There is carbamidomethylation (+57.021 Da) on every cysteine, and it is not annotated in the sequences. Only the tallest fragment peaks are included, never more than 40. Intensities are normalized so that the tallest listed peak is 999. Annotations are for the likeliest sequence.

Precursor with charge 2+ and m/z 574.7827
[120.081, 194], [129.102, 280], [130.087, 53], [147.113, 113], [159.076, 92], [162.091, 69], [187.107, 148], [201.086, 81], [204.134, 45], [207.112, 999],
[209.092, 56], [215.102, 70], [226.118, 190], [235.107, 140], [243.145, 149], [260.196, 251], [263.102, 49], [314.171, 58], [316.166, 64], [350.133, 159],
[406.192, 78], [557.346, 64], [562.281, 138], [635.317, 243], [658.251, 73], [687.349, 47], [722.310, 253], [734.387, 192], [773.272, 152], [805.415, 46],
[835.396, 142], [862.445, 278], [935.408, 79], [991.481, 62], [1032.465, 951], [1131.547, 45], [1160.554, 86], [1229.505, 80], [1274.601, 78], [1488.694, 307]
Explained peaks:
147.113,y1 +K
204.134,y2 +G
406.192,y4 +SD
562.281,y6 +GV
722.310,y7 +C
835.396,y8 +L
201.086,b2 +EA
314.171,b3 +L
129.102,y1-H2O
130.087,y1-NH3
187.107,y2-NH3
Leading candidate: EALLCGVSDGK
ID confidence: near certain, 99%
Modifications: only the fixed ones
Calculated mass: 1147.5543 Da
Precursor error: -3.0 ppm
Share of listed intensity explained: 21%
Bond coverage: 7 of 10
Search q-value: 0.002
Neutral mass: 1147.551 Da

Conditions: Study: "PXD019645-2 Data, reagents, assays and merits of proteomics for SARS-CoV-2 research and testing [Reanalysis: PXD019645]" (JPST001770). Proteolysis: trypsin. Run on Orbitrap Fusion Lumos.